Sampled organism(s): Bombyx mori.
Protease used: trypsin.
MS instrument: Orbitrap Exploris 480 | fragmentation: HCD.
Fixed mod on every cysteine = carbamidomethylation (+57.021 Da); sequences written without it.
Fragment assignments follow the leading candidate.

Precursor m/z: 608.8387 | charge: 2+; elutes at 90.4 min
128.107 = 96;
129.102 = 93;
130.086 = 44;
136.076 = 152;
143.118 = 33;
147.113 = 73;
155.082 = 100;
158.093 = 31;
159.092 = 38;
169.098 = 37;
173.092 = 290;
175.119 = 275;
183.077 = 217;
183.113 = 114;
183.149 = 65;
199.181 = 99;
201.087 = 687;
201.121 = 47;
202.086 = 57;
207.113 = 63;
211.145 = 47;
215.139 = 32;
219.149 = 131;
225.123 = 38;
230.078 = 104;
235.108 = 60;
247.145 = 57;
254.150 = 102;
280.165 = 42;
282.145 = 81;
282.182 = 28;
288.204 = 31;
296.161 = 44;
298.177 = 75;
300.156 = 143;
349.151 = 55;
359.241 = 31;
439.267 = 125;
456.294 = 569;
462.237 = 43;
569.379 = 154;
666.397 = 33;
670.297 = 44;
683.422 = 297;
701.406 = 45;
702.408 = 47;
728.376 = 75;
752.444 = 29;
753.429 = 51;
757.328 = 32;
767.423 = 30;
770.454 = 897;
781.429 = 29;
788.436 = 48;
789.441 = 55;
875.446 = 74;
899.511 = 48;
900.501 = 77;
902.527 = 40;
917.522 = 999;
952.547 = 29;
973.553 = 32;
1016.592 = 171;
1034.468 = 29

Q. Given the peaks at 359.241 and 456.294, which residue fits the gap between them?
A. The match is proline (P): gap 97.053, residue mass 97.053.

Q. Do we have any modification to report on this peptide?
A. None to report.

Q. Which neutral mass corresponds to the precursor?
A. From (m/z − 1.00728) × 2 we get 1215.663 Da.

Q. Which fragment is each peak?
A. 175.119 = y1 | 288.204 = y2 | 359.241 = y3 | 456.294 = y4 | 569.379 = y5 | 683.422 = y6 | 770.454 = y7 | 917.522 = y8 | 1016.592 = y9 | 201.087 = b2 | 300.156 = b3 | 158.093 = y1-NH3 | 439.267 = y4-NH3 | 666.397 = y6-NH3 | 752.444 = y7-H2O | 753.429 = y7-NH3 | 899.511 = y8-H2O | 900.501 = y8-NH3 | 183.077 = b2-H2O | 282.145 = b3-H2O | 173.092 = a2 | 169.098 = internal PA | 183.149 = internal LP-CO | 207.113 = internal FS-CO | 211.145 = internal LP | 219.149 = internal VF-CO | 235.108 = internal FS | 247.145 = internal VF | 282.182 = internal LPA | 349.151 = internal FSN | 462.237 = internal FSNL

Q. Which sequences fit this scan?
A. EAVFSNLPALR
Probability correct: 0.99

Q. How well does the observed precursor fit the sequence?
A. m/z (calc) = 608.8379; error = +1.4 ppm.

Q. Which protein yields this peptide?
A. TIR domain-containing protein (A0A8R2LZY2), residues 308 to 318 (shared; other genes: 2).

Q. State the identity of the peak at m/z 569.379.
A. The peak at m/z 569.379 is y5: the last 5 residues (LPALR), charge 1+.

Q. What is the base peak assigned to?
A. The signal at m/z 917.522 corresponds to y8, namely the last 8 residues (FSNLPALR), charge 1+.